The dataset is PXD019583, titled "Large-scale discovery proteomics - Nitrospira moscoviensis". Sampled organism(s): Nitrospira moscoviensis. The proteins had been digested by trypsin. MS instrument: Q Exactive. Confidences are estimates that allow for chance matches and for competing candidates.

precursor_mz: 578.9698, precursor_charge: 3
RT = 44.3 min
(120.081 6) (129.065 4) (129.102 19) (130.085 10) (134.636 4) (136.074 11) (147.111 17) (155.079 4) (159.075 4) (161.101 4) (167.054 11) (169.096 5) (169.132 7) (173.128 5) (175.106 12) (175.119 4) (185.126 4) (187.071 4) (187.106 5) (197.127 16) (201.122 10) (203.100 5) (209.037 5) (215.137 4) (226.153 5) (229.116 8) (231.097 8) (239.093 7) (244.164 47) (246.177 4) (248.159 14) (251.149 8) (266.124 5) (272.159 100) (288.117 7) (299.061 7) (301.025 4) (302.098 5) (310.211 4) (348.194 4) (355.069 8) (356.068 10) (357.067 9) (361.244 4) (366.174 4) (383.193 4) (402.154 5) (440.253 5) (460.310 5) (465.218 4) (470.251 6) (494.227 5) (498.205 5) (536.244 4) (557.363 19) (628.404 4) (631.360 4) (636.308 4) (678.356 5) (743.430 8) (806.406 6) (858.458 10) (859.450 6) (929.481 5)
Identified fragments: 147.111 (y1) | 248.159 (y2) | 361.244 (y3) | 460.310 (y4) | 557.363 (y5) | 628.404 (y6) | 743.430 (y7) | 858.458 (y8) | 929.481 (y9) | 229.116 (b2) | 678.356 (b6) | 806.406 (b7) | 129.102 (y1-H2O) | 130.085 (y1-NH3) | 859.450 (b8-H2O) | 201.122 (a2) | 302.098 (internal-ADD) | 310.211 (internal-PVI) | 366.174 (internal-DIH) | 383.193 (internal-DAPV) | 465.218 (internal-HQAQ)
Candidate: IDIHQAQADDAPVITK
Est. probability: 99%
Could also be: -
PTMs: none | Monoisotopic mass: 1733.8948 Da | Precursor mass error: -4.2 ppm | Matched intensity: 30% | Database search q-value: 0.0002 | Organism: Nitrospira moscoviensis | Neutral mass: 1733.888 Da | Order not fixed by the main ion series: I1-D2, I3-A6